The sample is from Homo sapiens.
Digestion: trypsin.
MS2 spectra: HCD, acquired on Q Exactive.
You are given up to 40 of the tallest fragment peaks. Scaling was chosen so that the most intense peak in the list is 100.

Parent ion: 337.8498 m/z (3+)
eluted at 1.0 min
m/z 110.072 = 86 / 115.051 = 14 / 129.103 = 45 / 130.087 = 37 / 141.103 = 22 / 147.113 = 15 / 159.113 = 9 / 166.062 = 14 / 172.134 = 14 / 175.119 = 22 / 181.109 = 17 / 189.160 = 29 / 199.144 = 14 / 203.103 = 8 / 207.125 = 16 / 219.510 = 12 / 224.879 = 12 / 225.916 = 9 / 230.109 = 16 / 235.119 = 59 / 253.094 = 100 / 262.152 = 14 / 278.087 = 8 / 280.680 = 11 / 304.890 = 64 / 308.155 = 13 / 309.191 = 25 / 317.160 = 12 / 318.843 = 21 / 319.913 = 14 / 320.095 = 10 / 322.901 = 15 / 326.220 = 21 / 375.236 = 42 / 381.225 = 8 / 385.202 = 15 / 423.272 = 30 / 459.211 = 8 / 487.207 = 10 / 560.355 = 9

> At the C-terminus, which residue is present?
Arginine (R)

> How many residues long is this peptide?
7 residues.

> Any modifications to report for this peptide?
Yes. What should be reported: a diglycine remnant of ubiquitin on K1.

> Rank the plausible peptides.
K(+114.04)SEQHLR
Estimated confidence: good
Lower-ranked matches: none

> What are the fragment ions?
imm. H at 110.072, y1 at 175.119, b3++ at 230.109, y6++ at 385.202, b3 at 459.211

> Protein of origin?
E3 ubiquitin-protein ligase listerin (LTN1, O94822), residues 609 to 615.

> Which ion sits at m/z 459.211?
m/z 459.211 corresponds to b3, i.e. the first 3 residues (KSE), charge 1+.

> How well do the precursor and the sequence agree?
The calculated m/z is 337.8492, so the error is +1.8 ppm.

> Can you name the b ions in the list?
b3.